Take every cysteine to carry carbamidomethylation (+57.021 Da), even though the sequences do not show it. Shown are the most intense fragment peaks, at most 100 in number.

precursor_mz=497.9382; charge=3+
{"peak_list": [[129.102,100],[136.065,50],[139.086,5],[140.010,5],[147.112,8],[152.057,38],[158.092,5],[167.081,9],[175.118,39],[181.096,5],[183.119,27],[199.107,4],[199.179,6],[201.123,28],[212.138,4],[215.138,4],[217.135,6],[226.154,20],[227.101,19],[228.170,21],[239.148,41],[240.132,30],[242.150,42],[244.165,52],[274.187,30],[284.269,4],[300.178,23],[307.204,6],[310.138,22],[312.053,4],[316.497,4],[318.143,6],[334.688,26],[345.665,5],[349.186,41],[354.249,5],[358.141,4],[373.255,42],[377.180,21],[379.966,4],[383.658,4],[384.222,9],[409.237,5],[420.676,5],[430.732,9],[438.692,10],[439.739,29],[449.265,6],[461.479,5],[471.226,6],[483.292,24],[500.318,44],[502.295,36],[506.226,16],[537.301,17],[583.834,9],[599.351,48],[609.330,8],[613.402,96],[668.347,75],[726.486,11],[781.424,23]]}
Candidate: VKT[+79.9663]PEMIIQKPK [99%]
Elemental formula: C64H115N16O20PS
Monoisotopic mass: 1490.7932 Da
Marked peaks:
129.102 y1-18
613.402 y5
668.347 b6-98
244.165 y2
500.318 y4
242.150 y4-17(2+)
483.292 y4-17
781.424 b7-98
228.170 b2
226.154 y2-18
537.301 b5-98
726.486 y6
583.834 y10-98(2+)
147.112 y1
318.143 b5(2+)
307.204 y5(2+)
471.226 internal PEMI
354.249 y3-18
358.141 internal PEM

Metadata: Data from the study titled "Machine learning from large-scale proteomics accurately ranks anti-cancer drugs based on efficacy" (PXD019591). Derived from Homo sapiens. Proteins were digested with trypsin. Acquisition instrument: Q Exactive Plus.